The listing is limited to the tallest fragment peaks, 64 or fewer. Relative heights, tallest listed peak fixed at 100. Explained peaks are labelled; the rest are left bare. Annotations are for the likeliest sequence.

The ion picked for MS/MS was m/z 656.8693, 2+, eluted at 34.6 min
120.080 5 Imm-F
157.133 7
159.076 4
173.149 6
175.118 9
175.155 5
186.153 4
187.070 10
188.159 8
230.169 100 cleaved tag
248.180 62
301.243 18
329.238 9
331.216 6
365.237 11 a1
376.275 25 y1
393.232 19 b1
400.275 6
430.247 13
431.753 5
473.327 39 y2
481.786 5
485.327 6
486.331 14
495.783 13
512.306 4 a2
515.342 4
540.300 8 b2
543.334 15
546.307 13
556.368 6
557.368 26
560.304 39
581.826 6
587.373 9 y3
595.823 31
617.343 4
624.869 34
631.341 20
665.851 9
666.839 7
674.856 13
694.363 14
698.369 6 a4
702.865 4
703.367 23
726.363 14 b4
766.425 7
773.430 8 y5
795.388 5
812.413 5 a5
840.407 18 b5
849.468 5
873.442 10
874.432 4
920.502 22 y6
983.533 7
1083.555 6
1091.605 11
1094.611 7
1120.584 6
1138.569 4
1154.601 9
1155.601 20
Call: (tmt)-YFGENPK(tmt)
Match confidence: 98%
Other contenders: nothing close
Molecular formula: C56[13C]8H95N11[15N]2O16
Precursor error: +0.9 ppm
Backbone bonds with an ion: 5 of 6
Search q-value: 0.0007
Neutral mass: 1311.724 Da

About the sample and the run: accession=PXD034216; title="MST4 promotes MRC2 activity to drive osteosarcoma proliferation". The sample originates from Homo sapiens. Recorded for this sample: strain: SaOS-2; material: osteosarcoma cells; tmt mix: MST4 overexpression and empty vector control, three replicates each. Enzyme: trypsin. For these measurements the instrument was Orbitrap Fusion and fragmentation was done by HCD.